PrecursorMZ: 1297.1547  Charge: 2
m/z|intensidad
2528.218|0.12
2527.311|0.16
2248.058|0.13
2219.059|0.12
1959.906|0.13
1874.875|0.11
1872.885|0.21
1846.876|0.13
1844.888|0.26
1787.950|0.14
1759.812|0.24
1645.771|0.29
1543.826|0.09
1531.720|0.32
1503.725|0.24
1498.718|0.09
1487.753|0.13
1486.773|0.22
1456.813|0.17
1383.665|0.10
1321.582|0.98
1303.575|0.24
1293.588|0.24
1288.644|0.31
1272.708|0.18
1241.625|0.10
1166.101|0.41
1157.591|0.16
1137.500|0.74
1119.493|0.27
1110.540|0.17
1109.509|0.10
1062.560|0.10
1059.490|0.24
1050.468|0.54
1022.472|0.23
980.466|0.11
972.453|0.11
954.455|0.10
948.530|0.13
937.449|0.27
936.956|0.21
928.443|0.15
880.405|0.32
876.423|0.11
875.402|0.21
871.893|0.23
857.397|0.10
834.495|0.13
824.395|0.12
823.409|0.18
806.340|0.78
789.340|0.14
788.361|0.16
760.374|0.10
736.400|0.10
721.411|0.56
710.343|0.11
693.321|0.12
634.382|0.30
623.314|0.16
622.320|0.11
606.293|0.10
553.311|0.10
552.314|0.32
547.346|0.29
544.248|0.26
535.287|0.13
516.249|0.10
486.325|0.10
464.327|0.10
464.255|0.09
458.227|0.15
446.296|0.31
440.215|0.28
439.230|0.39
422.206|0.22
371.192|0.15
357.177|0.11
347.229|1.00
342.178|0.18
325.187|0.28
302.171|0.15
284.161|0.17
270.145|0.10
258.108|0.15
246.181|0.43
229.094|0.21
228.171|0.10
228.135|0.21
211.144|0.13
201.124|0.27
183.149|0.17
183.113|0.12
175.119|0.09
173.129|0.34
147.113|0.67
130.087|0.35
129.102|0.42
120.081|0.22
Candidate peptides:
* FDGSENRPFSPSPLNNISSTVTVK - 99%
Error: +5.0 ppm | Explained intensity: 74% | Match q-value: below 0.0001 | Species: Homo sapiens | Observed mass: 2592.295 Da | Order taken from the database: F1-D2, G3-R7, P8-F9, P11-S12, P13-L14
Peak identities: Imm-F 120.081; y1-H2O 129.102; y1-NH3 130.087; y1 147.113; int IS-CO 173.129; int IS-H2O 183.113; int PL-CO 183.149; int IS 201.124; int PL 211.144; int LN 228.135; y2-H2O 228.171; int NN 229.094; y2 246.181; int TVT-H2O 284.161; int TVT 302.171; int PLN 325.187; int LNN 342.178; y3 347.229; int PLNN 439.230; y4 446.296; int PFSPS 516.249; y5 547.346; int PLNNI 552.314; int PSPLNN 623.314; y6 634.382; y7 721.411; b7 806.340; y8 834.495; b16-NH3²⁺ 871.893; b16²⁺ 880.405; b17-NH3²⁺ 928.443; b17²⁺ 936.956; b17²⁺+i 937.449; y9 948.530; b18²⁺ 980.466; a9 1022.472; b9 1050.468; a10 1109.509; b10-H2O 1119.493; b10 1137.500; y22-NH3²⁺ 1157.591; y22²⁺ 1166.101; y12 1272.708; p-NH3²⁺ 1288.644; a12 1293.588; b12-H2O 1303.575; b12 1321.582; y14 1456.813; a14 1503.725; b14 1531.720; y15 1543.826; b15 1645.771; b16 1759.812; y17 1787.950; a17 1844.888; b17 1872.885; b18 1959.906

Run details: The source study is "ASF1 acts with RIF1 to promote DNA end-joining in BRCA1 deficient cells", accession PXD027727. Sample from Homo sapiens. Recorded for this sample: strain: HEK293T; material: cells; genotype: overexpression of SFB-tagged ASF1A; treatment: bait: SFB-ASF1A; extract: tandem affinity purification. The proteins underwent trypsin digestion. The instrument was Q Exactive HF, and the fragmentation method was HCD.